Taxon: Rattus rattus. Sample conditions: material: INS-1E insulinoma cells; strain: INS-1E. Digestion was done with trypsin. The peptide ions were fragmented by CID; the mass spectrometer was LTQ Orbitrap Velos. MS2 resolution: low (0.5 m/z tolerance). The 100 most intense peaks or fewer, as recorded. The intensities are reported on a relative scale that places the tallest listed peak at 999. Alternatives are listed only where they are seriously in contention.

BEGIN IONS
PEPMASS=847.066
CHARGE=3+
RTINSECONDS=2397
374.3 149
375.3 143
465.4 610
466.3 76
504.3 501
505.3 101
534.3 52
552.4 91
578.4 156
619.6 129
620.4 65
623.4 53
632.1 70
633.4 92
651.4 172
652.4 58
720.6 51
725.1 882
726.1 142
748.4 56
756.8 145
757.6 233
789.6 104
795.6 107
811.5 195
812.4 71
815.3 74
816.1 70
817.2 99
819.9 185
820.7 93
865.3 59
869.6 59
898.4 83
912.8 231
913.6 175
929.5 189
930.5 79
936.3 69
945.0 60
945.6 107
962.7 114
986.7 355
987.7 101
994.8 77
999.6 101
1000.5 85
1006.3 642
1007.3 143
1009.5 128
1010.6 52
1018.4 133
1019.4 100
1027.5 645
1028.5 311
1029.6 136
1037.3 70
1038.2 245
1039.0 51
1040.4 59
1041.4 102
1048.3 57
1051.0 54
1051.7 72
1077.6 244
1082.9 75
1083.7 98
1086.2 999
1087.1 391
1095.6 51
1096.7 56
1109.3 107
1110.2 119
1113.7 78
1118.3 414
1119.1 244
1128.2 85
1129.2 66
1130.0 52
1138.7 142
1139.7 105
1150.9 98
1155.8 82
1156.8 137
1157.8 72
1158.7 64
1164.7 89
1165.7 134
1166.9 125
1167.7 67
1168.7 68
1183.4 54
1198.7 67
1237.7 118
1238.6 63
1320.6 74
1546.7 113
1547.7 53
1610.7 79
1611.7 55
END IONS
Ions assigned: y4 504.3, y8 929.5, y10 +PE 1155.8, y10++ 578.4, y13++ +PIM[Oxidation] 756.8, y15++ +SE 865.3, y16++ +C[Carbamidomethyl] 945.0, y17++ +V 994.8, y18++ +S 1038.2, b1 +[iTRAQ8plex]-C[Carbamidomethyl] 465.4, b2 +S 552.4, b3 +V 651.4, b4 +C[Carbamidomethyl] 811.5, b5 +S 898.4, b6 +E 1027.5, b8 +PI 1237.7, b11 +M[Oxidation]PE 1610.7, b15++ 1018.4, b18++ +ETV 1183.4, b2-H2O 534.3, b3-H2O 633.4, a3 623.4, b6-H2O or b15-H2O++ 1009.5, b1 iso1 466.3, y4 iso1 505.3, b3 iso1 652.4, b4 iso1 812.4, y8 iso1 930.5, b6 iso1 1028.5, b8 iso1 1238.6, b11 iso1 1611.7
Best candidate: [iTRAQ8plex]-C[Carbamidomethyl]SVC[Carbamidomethyl]SEPIM[Oxidation]PEPGRDETVR, probability 99%
Mods: an iTRAQ 8-plex tag on the N-terminus, carbamidomethylation on C1, carbamidomethylation on C4 and oxidation on M9
Chemical formula: C96[13C]7H171N30[15N]O37S3
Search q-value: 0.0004
Neutral mass: 2538.176 Da
Order not shown by the fragments: P7-I8, P10-E11, P12-D15, E16-V18